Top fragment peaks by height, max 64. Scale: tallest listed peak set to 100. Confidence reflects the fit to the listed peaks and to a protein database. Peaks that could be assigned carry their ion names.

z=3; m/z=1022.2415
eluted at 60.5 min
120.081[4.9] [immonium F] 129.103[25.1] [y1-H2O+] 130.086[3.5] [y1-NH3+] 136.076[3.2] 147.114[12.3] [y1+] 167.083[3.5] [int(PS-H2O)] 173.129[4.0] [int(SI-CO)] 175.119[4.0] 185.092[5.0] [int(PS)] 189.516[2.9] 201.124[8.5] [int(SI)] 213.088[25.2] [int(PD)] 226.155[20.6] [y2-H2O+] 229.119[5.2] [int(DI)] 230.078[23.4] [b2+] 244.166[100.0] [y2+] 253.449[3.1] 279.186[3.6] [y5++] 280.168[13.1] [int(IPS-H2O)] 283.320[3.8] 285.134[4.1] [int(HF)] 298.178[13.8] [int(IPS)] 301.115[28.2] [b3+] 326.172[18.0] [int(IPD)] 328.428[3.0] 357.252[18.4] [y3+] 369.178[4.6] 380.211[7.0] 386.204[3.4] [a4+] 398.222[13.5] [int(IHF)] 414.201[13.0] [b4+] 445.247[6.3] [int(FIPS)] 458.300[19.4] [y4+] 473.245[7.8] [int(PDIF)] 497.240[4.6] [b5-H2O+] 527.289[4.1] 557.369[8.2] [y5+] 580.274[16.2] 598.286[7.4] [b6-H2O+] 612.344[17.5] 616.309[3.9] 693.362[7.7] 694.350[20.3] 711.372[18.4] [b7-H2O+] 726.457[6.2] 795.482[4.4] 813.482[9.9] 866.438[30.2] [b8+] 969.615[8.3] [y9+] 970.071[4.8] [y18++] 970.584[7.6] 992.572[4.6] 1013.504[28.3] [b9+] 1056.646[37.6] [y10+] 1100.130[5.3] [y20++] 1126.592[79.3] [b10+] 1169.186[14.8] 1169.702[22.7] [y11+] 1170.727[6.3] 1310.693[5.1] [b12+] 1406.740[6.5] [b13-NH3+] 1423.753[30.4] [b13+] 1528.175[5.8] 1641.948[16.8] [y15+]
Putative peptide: DNALTTIHFIPSIPDIFLSGNKLVTLPK
Confidence in the match: firm, 99%
Mods: none
Molecular formula: C143H230N34O40
Theoretical neutral mass: 3063.7009 Da
Bonds covered: 16 of 27
Organism: Homo sapiens
Measured neutral mass: 3063.703 Da

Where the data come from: Organism: Homo sapiens. Digestion was done with trypsin. Fragmentation was carried out by HCD.